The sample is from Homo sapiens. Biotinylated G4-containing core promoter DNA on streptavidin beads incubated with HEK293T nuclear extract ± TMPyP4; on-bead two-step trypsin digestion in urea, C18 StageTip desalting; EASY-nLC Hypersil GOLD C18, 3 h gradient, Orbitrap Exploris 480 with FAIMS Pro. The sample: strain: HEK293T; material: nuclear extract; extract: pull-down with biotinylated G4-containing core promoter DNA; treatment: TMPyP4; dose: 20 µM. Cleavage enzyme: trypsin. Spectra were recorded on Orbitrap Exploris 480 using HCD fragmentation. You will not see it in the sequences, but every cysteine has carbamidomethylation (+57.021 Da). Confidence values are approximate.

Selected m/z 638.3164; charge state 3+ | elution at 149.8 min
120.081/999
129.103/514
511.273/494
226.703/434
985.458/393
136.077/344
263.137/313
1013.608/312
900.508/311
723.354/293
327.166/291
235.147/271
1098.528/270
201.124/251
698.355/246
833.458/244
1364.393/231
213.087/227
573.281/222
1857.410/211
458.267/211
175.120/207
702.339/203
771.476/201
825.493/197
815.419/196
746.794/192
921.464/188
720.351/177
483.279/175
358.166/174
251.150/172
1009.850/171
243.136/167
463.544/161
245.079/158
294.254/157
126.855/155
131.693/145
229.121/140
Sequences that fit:
  HLM(ox)LPDFDLLEDIES(-h2o)K [low, 55%]
  HLM(ox)LPDFDLLEDIE(-h2o)SK [very low, 30%]
Localization is not certain.
Protein: X-ray repair cross-complementing protein 5 (XRCC5, P13010)
Position in protein: 82-97
Organism: Homo sapiens
Neutral mass: 1911.927 Da
Matched peaks for the leading candidate:
120.081/999 imm(F)
129.103/514 y1-H2O
511.273/494 b4
226.703/434 ?
985.458/393 b8
136.077/344 ?
263.137/313 ?
1013.608/312 ?
900.508/311 ?
723.354/293 b6
327.166/291 y3-H2O
235.147/271 ?
1098.528/270 b9
201.124/251 ?
698.355/246 ?
833.458/244 ?
1364.393/231 ?
213.087/227 ?
573.281/222 y5
1857.410/211 ?
458.267/211 y4
175.120/207 ?
702.339/203 y6
771.476/201 ?
825.493/197 ?
815.419/196 y7
746.794/192 ?
921.464/188 ?
720.351/177 ?
483.279/175 a4
358.166/174 int(LED)
251.150/172 b2
1009.850/171 ?
243.136/167 ?
463.544/161 ?
245.079/158 ?
294.254/157 ?
126.855/155 ?
131.693/145 ?
229.121/140 ?